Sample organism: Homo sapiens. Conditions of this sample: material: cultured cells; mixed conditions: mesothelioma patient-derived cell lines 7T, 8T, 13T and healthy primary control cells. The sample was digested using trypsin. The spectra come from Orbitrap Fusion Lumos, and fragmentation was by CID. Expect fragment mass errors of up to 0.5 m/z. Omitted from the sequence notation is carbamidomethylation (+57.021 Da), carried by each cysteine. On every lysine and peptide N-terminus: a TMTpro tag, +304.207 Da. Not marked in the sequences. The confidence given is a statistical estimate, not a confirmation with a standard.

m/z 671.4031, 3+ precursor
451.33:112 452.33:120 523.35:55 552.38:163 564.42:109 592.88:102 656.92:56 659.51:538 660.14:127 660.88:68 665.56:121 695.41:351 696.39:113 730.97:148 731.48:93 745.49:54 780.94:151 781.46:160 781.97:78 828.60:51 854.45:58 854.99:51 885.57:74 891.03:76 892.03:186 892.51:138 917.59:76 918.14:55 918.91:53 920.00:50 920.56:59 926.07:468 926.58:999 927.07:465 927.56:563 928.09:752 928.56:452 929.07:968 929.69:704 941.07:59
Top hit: FAGDKGYLTK (prob. 99%)
Theoretical neutral mass: 2011.1924 Da
Protein: Protein S100-A10 (S100A10, P60903)
Taxon: Homo sapiens
Fragment ions: 451.33 = y1 +K, 552.38 = y2 +T, 828.60 = y4 +YL, 885.57 = y5 +G, 659.51 = y6^2+ +K, 745.49 = y8^2+ +GD, 780.94 = y9^2+ +A, 452.33 = b1 +F, 523.35 = b2 +A, 695.41 = b4 +GD, 564.42 = b5^2+ +K, 592.88 = b6^2+ +G, 730.97 = b8^2+ +YL, 696.39 = b4 isotope